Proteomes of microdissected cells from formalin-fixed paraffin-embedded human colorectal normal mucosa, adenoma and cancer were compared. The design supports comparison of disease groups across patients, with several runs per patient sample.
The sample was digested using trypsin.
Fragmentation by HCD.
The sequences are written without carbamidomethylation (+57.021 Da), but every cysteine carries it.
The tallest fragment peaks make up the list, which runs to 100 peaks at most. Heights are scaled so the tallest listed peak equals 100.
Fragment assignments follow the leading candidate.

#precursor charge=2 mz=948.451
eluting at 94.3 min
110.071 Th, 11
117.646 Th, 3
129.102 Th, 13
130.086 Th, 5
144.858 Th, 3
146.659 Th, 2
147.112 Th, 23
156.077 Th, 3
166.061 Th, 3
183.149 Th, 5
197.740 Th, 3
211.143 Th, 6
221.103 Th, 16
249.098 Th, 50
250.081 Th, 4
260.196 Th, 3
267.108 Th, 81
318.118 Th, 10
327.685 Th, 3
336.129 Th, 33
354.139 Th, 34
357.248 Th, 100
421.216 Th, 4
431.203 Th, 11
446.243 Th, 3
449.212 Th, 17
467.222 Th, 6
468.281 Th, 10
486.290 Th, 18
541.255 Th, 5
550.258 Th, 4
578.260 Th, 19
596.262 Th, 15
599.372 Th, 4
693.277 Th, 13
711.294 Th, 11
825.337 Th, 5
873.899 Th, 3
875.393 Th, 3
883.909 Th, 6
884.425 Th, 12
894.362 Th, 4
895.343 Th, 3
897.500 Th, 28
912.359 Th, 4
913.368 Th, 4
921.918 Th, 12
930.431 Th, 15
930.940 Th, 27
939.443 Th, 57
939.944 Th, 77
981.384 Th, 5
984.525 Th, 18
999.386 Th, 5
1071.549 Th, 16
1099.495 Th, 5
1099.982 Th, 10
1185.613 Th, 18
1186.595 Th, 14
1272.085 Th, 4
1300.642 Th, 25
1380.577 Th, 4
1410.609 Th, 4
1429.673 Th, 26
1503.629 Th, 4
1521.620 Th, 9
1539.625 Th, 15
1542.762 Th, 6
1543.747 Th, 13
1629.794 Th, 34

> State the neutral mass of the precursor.
1894.887 Da. Working: subtract the proton mass 1.00728 from the m/z, then multiply by 2.

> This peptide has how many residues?
It contains 17 residues.

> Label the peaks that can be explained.
110.071 imm(H)
129.102 y1-H2O
130.086 y1-NH3
147.112 y1
183.149 int. PL-CO
211.143 int. PL
249.098 b2-H2O
260.196 y2
267.108 b2
336.129 b3-H2O
354.139 b3
357.248 y3
449.212 b4-H2O
467.222 b4
468.281 y4-H2O
486.290 y4
541.255 int. PNSLE
578.260 b5-H2O
596.262 b5
599.372 y5
693.277 b6-H2O
711.294 b6
825.337 b7
875.393 b16++
894.362 b8-H2O
895.343 b8-NH3
897.500 y8
912.359 b8
913.368 b8 13C
939.443 precursor-H2O++
939.944 precursor-NH3++
981.384 b9-H2O
984.525 y9
999.386 b9
1071.549 y10
1185.613 y11
1300.642 y12
1410.609 b13
1429.673 y13
1521.620 b14-H2O
1542.762 y14
1629.794 y15

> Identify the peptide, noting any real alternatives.
  EHSLEDNSSPNSLEPLK (prob. 0.99)

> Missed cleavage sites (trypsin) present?
No.

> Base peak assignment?
m/z 357.248 is labelled y3, which refers to the last 3 residues (PLK), charge 1+.

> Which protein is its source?
Synaptotagmin-like protein 2 (SYTL2, Q9HCH5), residues 314 to 330.

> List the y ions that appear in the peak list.
y1, y2, y3, y4, y5, y8, y9, y10, y11, y12, y13, y14 and y15.